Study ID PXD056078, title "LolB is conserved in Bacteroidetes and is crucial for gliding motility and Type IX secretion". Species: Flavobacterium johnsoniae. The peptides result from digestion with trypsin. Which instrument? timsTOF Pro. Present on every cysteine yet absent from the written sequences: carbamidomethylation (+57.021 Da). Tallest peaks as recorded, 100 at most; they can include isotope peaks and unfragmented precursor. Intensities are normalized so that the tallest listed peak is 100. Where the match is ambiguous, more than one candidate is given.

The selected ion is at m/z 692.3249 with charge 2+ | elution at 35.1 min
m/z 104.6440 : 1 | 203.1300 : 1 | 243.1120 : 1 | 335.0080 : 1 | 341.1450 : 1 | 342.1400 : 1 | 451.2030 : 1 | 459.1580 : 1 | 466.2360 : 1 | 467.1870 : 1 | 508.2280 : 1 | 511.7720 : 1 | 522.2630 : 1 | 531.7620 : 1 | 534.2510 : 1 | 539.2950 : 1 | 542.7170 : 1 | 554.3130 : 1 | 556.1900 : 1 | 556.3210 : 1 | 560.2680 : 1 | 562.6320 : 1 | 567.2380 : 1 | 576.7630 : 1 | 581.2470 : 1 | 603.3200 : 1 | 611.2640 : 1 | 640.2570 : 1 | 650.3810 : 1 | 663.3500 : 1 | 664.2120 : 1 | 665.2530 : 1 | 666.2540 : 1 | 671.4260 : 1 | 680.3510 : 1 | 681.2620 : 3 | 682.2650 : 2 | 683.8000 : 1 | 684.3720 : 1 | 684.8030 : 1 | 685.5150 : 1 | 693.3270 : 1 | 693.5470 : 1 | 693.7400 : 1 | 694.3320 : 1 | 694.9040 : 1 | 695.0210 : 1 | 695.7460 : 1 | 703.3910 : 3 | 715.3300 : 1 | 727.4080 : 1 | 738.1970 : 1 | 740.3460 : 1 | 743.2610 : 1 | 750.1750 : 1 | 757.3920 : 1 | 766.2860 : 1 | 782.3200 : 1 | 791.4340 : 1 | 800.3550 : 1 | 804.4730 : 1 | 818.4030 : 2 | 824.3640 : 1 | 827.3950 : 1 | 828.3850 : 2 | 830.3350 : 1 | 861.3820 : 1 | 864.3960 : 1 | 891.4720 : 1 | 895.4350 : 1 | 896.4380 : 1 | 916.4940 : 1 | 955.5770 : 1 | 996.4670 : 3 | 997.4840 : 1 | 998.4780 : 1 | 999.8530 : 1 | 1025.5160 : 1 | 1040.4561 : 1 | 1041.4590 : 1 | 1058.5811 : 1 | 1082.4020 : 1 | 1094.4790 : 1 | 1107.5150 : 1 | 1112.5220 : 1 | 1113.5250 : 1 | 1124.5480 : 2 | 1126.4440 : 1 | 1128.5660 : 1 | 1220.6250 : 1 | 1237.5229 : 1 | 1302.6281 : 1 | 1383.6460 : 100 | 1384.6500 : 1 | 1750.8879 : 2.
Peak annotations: y_5 = 556.3210 | y_6 +F = 703.3910 | y_7 +D = 818.4030 | y_9 +YM = 1112.5220 | b_5 = 681.2620 | b_9²⁺ = 576.7630 | y_5-NH3 = 539.2950 | precursor = 1383.6460 | b_5 isotope = 682.2650 | y_9 isotope = 1113.5250 | precursor isotope = 1384.6500
Best hit: RDYMDFPNLGR
Certainty: 90%
Chemical formula: C60H90N18O18S | Calculated mass: 1382.6401 Da | Precursor mass error: -3.5 ppm | Explained intensity: 66% | Backbone bonds with an ion: 5 of 10 | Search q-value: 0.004 | Protein match: Polyphosphate kinase (ppk, A0A1M5IBI1) | Organism: Flavobacterium johnsoniae | Observed mass: 1382.635 Da | Order not shown by the fragments: R1-D2, Y3-M4, P7-L9, G10-R11